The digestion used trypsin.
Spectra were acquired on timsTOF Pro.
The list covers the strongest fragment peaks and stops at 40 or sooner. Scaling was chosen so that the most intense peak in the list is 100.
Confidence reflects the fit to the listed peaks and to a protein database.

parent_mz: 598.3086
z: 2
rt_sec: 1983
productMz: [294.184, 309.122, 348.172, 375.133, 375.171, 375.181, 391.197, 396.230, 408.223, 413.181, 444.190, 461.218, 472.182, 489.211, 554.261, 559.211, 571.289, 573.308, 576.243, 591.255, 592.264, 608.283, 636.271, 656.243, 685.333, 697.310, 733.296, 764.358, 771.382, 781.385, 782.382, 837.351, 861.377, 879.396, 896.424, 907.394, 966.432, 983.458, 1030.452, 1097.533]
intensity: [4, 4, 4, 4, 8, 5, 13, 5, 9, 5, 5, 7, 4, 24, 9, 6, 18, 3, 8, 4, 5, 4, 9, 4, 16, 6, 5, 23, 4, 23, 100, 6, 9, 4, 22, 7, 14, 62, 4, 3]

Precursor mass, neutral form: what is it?
Neutral mass: 1194.603 Da; formula: (m/z − 1.00728) × 2.

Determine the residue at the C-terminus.
That is lysine (K).

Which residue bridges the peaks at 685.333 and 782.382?
The residue mass of proline (P) is 97.053, which matches the gap of 97.049.

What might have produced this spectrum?
VISNPNYNFK
Est. probability: 99%
Also possible: none in contention

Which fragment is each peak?
294.184 y2 | 391.197 y3-NH3 | 396.230 b4-H2O | 408.223 y3 | 413.181 internal SNPN | 489.211 internal NPNY | 554.261 y4-NH3 | 571.289 y4 | 685.333 y5 | 782.382 y6 | 879.396 y7-NH3 | 896.424 y7 | 966.432 y8-NH3 | 983.458 y8

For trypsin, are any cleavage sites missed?
No site was missed.

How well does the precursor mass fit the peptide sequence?
Against the calculated m/z of 598.3089, the error is -0.6 ppm.